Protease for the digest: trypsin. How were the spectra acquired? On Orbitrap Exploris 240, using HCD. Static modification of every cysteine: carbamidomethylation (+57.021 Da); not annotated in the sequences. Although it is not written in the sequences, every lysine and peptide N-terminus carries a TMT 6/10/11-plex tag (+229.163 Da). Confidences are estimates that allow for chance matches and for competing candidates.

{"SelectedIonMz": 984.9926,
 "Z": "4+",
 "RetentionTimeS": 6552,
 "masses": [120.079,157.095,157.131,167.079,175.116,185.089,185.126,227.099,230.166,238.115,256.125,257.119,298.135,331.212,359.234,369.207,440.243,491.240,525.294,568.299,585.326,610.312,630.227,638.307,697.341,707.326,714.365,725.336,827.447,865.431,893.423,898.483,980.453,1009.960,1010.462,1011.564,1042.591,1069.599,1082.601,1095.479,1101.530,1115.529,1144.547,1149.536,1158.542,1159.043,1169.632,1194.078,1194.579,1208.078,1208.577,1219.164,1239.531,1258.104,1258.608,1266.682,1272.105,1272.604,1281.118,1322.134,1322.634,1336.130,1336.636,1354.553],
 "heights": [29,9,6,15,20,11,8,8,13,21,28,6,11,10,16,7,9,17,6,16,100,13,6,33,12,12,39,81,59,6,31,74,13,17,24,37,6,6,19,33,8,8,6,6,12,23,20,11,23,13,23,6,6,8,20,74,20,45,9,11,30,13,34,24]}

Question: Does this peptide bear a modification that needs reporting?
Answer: The answer is no.

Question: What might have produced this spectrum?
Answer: TCFSPASDGSDFTFLRPLSVQQPSALALEPEALR, almost certain

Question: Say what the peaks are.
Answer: 120.079: immonium F, 157.095: int. SP-CO, 157.131: int. AL-CO, 167.079: int. SP-H2O, 175.116: y1, 185.089: int. SP, 185.126: int. AL, 227.099: int. EP, 230.166: tag ion, 238.115: int. SPA-H2O, 256.125: int. SPA, 257.119: int. QQ, 298.135: int. PEA, 331.212: b1, 359.234: y3, 369.207: int. PSAL, 440.243: int. PSALA, 491.240: b2, 525.294: int. PLSVQ, 568.299: y5-NH3, 585.326: y5, 610.312: a3, 638.307: b3, 697.341: y6-NH3, 707.326: b4-H2O, 714.365: y6, 725.336: b4, 827.447: y7, 865.431: a6, 893.423: b6, 898.483: y8, 980.453: b7, 1009.960: b16++, 1010.462: b16++ M+1, 1011.564: y9, 1082.601: y10, 1095.479: b8, 1149.536: b19-H2O++, 1158.542: b19++, 1159.043: b19++ M+1, 1169.632: y11, 1208.078: b20++, 1208.577: b20++ M+1, 1239.531: b10, 1266.682: y12, 1272.105: b21++, 1272.604: b21++ M+1, 1336.130: b22++, 1336.636: b22++ M+1, 1354.553: b11

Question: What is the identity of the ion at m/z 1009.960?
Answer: At m/z 1009.960: b16++, corresponding to the first 16 residues (TCFSPASDGSDFTFLR), charge 2+.

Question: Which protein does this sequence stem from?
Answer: Protocadherin gamma-C5 (Pcdhgc5, Q91XW9), residues 776 to 809.